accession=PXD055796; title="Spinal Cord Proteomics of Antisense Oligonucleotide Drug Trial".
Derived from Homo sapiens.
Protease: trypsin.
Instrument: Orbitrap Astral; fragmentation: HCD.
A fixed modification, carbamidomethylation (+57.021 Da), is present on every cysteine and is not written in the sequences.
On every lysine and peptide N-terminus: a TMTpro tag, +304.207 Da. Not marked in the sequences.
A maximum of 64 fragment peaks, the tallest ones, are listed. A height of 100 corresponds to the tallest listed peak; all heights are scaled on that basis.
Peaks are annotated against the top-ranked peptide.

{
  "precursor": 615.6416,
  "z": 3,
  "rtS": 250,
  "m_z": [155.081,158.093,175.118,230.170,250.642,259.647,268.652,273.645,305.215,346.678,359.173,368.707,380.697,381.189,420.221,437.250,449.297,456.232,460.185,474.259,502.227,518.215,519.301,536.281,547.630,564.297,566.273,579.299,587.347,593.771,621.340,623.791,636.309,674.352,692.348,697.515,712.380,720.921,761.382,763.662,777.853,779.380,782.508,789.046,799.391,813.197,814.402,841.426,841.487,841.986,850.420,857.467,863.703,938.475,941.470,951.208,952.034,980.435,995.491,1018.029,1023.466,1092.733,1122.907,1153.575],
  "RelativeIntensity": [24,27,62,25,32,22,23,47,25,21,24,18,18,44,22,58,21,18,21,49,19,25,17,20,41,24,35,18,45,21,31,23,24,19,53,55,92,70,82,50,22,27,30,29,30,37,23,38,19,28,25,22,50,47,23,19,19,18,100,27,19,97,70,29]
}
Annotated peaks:
- 175.12: y(1)
- 437.25: y(3)
- 712.38: y(5)
- 841.43: y(6)
- 938.48: y(7)
- 995.49: y(8)
- 1153.58: y(10)
- 564.30: b(3)
- 692.35: b(4)
- 779.38: b(5)
- 850.42: b(6)
- 158.09: y(1)-17
- 420.22: y(3)-17
- 674.35: b(4)-18
- 761.38: b(5)-18
- 502.23: int(PEFQ)
- 305.22: tag ion
Putative peptide: DGSQSAGPEFQYVR (very strong, 99%)
Elemental formula: C74[13C]7H122N20[15N]2O27
Monoisotopic mass: 1843.9025 Da
Bond coverage: 9 of 13
Taxon: Homo sapiens
Peptide ends: one end was not made by the enzyme